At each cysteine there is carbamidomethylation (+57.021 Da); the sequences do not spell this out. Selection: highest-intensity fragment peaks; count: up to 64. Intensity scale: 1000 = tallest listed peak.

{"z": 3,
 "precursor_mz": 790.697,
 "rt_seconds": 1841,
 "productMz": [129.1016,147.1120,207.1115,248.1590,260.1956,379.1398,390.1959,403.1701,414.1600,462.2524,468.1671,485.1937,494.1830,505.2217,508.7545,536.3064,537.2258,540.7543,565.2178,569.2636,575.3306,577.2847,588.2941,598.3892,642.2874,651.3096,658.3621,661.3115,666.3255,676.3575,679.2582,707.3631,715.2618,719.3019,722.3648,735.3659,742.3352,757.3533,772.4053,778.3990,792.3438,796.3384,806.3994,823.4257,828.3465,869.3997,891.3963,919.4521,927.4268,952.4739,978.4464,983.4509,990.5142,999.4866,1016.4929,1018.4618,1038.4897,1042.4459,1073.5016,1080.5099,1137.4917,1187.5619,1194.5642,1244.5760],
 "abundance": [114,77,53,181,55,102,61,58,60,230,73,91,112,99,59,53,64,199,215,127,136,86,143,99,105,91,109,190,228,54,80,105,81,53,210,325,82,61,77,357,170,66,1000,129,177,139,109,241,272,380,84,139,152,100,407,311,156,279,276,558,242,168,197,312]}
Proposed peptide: KIWCFAPDTNGPNM[Oxidation]M[Oxidation]IDVTK - 99%
Mods: oxidation on M14 and oxidation on M15; Chemical formula: C103H160N26O32S3; Calculated mass: 2369.0854 Da; Residues whose order the peaks leave open: K1-C4, P7-D8, T9-N10, D17-V18
Ion assignments:
ion	m/z
y1-H2O	129.10
y1	147.11
y2	248.16
int CFA	379.14
y4	462.25
int PDTNG	485.19
int WCF	494.18
y9-CH4SO^2	508.75
y9^2	540.75
int WCFA	565.22
y10^2	569.26
y5	575.33
b4	588.29
a5	707.36
y6	722.36
b5	735.37
b13-H2O^2	742.34
a6	778.40
b6	806.40
y7	869.40
y8-CH4SO	919.45
y8	983.45
b8	1018.46
y9	1080.51
y11-CH4SO	1187.56

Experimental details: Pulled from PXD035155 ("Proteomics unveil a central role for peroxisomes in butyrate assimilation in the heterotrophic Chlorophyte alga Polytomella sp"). In terms of species, the sample is from Polytomella sp. SAG 198.80. Conditions of this sample: strain: SAG 198.80; material: cells; medium: HAP medium with acetate (1 gC/L); time: exponential growth phase. Protease for the digest: trypsin. Data acquired on Q Exactive HF.